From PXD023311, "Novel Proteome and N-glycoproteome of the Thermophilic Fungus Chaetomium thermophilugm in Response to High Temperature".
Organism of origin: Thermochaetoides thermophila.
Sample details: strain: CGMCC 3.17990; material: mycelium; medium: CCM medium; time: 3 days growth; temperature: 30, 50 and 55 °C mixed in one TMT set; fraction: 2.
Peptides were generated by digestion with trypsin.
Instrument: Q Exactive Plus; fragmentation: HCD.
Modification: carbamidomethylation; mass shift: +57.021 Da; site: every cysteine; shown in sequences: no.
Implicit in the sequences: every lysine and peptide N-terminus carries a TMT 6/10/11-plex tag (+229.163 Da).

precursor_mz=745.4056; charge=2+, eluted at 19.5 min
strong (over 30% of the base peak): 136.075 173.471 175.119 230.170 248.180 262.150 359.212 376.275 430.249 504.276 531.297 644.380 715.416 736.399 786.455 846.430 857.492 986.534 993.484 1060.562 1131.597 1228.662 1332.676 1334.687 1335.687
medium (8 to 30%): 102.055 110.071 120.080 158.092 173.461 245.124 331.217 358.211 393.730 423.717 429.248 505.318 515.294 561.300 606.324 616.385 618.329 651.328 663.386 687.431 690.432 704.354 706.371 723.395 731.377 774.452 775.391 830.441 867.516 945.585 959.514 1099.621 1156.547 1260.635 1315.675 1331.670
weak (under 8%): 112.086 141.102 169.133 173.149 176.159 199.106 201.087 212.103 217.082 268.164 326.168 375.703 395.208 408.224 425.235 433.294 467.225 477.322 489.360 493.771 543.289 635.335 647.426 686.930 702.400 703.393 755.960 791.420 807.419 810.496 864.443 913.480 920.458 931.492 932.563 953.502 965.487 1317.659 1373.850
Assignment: EATLAAAEIESR (prob. 99%)
Modifications: only the fixed ones
Calculated monoisotopic mass: 1488.7987 Da
Mass error: -1.4 ppm
Intensity explained: 47%
Bonds covered: 11 of 11
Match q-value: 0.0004
Protein match: RNA helicase (CTHT_0009560, G0S0C8)
Protein positions: 1177-1188
Taxon: Chaetomium thermophilum
Annotation: 102.06 = immonium E, 112.09 = immonium R-17, 158.09 = y1-17, 175.12 = y1, 201.09 = internal AE, 217.08 = internal ES, 230.17 = tag ion, 245.12 = y2-17, 262.15 = y2, 331.22 = a1, 359.21 = b1, 423.72 = y8^2+, 430.25 = b2, 504.28 = y4, 531.30 = b3, 616.39 = a4, 644.38 = b4, 704.35 = y6, 715.42 = b5, 736.40 = prec-18^2+, 775.39 = y7, 786.46 = b6, 846.43 = y8, 857.49 = b7, 959.51 = y9, 986.53 = b8, 1060.56 = y10, 1099.62 = b9, 1131.60 = y11, 1228.66 = b10